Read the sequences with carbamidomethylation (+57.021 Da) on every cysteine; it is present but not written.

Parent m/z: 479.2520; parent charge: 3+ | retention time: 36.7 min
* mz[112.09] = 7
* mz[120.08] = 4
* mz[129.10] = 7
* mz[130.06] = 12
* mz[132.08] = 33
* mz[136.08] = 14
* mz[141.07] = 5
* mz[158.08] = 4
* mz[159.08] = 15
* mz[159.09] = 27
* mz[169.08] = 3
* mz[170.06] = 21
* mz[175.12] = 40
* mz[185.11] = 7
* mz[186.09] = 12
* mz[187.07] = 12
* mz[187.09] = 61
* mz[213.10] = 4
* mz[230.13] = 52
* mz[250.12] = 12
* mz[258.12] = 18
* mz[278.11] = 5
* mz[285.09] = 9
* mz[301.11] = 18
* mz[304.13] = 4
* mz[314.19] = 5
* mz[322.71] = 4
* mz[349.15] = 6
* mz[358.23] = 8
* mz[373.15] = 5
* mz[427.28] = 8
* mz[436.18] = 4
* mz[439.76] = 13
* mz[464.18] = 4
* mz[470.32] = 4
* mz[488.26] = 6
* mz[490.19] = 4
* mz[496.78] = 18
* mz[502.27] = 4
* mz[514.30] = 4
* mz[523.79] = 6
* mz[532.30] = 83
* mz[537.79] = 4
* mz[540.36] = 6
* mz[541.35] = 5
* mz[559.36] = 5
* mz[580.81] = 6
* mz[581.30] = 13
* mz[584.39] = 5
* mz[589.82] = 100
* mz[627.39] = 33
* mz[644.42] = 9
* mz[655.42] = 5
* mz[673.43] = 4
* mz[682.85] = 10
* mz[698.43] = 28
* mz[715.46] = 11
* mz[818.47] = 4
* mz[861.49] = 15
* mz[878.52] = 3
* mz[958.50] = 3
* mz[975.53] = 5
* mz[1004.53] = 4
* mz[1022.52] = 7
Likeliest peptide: AWDANYASLIRR
Confidence in the match: firm
Molecular formula: C64H98N20O18 | Theoretical neutral mass: 1434.7368 Da | Precursor mass error: -1.8 ppm | Explained intensity: 73% | Backbone bonds with an ion: 8 of 11
Annotation: 112.09 is immonium R-NH3 | 136.08 is immonium Y | 141.07 is internal AS-H2O | 159.08 is internal AS | 159.09 is immonium W | 175.12 is y1 | 186.09 is internal AN | 187.07 is internal DA | 230.13 is a2 | 250.12 is internal NY-CO | 258.12 is b2 | 278.11 is internal NY | 301.11 is internal DAN | 314.19 is y2-NH3 | 322.71 is y5++ | 349.15 is internal ANY | 358.23 is y6++ | 373.15 is b3 | 427.28 is y3-NH3 | 436.18 is internal NYAS | 439.76 is y7++ | 464.18 is internal DANY | 496.78 is y8++ | 523.79 is y9-NH3++ | 532.30 is y9++ | 540.36 is y4-NH3 | 580.81 is y10-H2O++ | 581.30 is y10-NH3++ | 589.82 is y10++ | 627.39 is y5-NH3 | 644.42 is y5 | 682.85 is y11++ | 698.43 is y6-NH3 | 715.46 is y6 | 861.49 is y7-NH3 | 878.52 is y7 | 975.53 is y8-NH3

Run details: Fragmentation technique: HCD. These are synthetic peptides, not a digest.